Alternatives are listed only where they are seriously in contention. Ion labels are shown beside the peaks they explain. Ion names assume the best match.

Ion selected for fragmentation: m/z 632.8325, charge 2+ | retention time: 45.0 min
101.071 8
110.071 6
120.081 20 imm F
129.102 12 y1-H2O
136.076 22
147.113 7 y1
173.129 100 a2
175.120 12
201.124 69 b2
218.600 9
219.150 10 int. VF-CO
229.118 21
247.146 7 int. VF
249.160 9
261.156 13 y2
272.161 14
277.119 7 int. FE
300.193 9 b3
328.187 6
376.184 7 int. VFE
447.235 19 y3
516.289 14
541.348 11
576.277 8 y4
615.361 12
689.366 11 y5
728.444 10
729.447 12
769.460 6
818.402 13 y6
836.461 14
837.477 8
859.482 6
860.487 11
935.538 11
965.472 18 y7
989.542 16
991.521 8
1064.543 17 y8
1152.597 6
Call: TVVFELEWNK
How sure: confident, 99%
Next best: none close
Molecular formula: C60H89N13O17 | Calculated mass: 1263.6499 Da | Intensity explained: 58% | Bonds covered: 8 of 9

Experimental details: Cleavage enzyme: trypsin. The spectra were recorded on Q Exactive.